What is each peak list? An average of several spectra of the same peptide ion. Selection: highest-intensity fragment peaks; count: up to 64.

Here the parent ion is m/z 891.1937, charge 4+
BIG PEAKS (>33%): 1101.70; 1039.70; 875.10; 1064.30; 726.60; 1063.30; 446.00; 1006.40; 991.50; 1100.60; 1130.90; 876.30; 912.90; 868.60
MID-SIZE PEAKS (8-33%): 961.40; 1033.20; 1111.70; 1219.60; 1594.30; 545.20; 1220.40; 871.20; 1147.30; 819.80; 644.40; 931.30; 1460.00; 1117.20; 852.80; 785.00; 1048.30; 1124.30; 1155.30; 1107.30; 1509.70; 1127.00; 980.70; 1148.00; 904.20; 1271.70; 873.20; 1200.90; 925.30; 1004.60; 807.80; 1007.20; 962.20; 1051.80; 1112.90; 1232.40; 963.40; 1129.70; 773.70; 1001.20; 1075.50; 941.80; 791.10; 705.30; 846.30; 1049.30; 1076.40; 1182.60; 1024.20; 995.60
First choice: SC(cam)HLPWASGLETLDSLGGVLEASGYSTEVVALSR (0.90)
PTMs: carbamidomethylation on C2
Calculated monoisotopic mass: 3560.7457 Da
Share of listed intensity explained: 22%
Identified fragments: 726.60 = b_13++ | 446.00 = y_4 | 912.90 = b_17++ | 961.40 = y_9 | 1219.60 = b_24++ | 1594.30 = b_31++ | 545.20 = y_5 | 644.40 = y_6 | 1460.00 = b_28++ | 1124.30 = y_10 | 1509.70 = b_29++ | 1148.00 = b_22++ | 941.80 = b_18++

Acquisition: Taxon: Homo sapiens. Note that fragmentation was by CID. The fragment scans are low resolution (about ±0.5 m/z).